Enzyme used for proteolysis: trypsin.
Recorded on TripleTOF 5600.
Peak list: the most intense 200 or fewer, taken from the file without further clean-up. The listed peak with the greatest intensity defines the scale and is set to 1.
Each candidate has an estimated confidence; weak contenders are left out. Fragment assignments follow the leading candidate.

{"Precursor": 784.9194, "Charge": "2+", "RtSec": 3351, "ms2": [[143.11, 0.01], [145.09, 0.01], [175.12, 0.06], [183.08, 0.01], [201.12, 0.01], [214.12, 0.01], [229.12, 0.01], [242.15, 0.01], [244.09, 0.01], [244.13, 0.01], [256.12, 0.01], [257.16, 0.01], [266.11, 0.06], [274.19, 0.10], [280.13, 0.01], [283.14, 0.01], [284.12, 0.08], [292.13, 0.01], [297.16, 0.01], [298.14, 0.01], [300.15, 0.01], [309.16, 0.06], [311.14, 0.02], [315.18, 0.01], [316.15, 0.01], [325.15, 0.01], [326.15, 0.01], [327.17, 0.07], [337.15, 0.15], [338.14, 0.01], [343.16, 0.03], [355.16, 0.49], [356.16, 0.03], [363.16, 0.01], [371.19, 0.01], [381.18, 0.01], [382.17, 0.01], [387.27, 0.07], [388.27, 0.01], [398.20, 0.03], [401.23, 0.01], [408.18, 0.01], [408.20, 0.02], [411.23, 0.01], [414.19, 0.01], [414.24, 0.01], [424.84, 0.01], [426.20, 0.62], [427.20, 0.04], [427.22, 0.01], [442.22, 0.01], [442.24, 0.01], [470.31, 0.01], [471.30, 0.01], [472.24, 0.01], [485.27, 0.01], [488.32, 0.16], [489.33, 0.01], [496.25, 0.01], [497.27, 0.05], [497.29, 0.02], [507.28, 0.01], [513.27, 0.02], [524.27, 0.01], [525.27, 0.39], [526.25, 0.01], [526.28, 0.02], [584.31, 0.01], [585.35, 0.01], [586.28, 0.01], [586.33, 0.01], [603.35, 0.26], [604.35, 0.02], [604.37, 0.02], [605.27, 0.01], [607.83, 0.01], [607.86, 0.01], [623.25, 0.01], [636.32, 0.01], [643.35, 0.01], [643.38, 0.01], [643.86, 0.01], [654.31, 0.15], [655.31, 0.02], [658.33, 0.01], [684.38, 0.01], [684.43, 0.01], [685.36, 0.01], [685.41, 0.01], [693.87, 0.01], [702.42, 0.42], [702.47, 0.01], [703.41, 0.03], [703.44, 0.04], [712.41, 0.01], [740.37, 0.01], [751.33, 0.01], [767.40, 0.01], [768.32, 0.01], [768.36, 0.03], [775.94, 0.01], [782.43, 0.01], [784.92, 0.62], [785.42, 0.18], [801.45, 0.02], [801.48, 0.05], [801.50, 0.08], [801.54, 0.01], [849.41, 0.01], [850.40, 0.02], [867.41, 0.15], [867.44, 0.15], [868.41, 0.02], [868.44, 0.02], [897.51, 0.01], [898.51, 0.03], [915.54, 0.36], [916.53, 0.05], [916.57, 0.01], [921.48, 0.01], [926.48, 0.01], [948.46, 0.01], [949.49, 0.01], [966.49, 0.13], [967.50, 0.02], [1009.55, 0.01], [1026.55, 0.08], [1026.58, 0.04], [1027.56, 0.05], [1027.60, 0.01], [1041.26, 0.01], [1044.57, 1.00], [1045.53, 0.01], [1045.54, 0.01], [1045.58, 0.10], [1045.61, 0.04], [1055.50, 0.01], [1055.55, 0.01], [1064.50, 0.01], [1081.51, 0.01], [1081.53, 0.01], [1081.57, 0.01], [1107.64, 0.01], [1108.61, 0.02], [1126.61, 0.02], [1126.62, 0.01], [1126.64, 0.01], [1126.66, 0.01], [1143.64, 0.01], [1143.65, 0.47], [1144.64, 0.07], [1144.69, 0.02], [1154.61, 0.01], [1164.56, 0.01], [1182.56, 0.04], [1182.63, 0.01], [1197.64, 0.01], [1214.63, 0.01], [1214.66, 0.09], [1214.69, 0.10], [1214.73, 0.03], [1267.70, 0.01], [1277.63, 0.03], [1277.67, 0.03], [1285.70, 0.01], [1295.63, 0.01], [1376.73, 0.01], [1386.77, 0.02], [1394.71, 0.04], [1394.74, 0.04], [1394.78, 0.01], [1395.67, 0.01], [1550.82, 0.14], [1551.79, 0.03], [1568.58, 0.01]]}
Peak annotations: 175.12 y1, 183.08 b2, 214.12 int(NV), 242.15 int(AAV), 244.09 int(EN), 244.13 int(ATA), 256.12 a3, 257.16 y2-NH3, 266.11 b3-H2O, 274.19 y2, 284.12 b3, 298.14 int(VDT-H2O), 300.15 int(AVE), 316.15 int(VDT), 325.15 int(VEN-H2O), 327.17 a4, 337.15 b4-H2O, 338.14 b4-NH3, 343.16 int(VEN), 355.16 b4, 356.16 b4 iso1, 387.27 y3, 388.27 y3 iso1, 398.20 a5, 408.20 b5-H2O, 426.20 b5, 470.31 y4-H2O, 471.30 y4-NH3, 488.32 y4, 489.33 y4 iso1, 497.27 a6, 525.27 b6, 585.35 y5-H2O, 603.35 y5, 607.83 y11(2+), 643.35 y12(2+), 654.31 b7, 655.31 b7 iso1, 685.36 y13-NH3(2+), 693.87 y13(2+), 702.42 y6, 751.33 b8-NH3, 768.36 b8, 784.92 precursor(2+), 785.42 precursor(2+) iso1, 801.48 y7, 849.41 b9-H2O, 850.40 b9-NH3, 867.41 b9, 868.41 b9 iso1, 897.51 y8-H2O, 898.51 y8-NH3, 915.54 y8, 966.49 b10, 967.50 b10 iso1, 1026.55 y9-H2O, 1027.56 y9-H2O iso1, 1044.57 y9, 1045.58 y9 iso1, 1064.50 b11-NH3, 1081.51 b11, 1126.61 y10-NH3, 1143.65 y10, 1144.64 y10 iso1, 1164.56 b12-H2O, 1182.56 b12, 1197.64 y11-NH3, 1214.66 y11, 1267.70 y12-H2O, 1277.63 b13-H2O, 1285.70 y12, 1295.63 b13, 1376.73 b14-H2O, 1386.77 y13, 1394.71 b14
Match: [Gln->pyro-Glu]-QATAAVENVVDTIVR
Est. probability: 99%
Formula: C67H113N19O24
Monoisotopic mass: 1567.8206 Da
Error: +2.3 ppm
Explained intensity: 81%
Cleavages seen: 13 of 14
Neutral mass: 1567.824 Da
Order not shown by the fragments: Q1-A2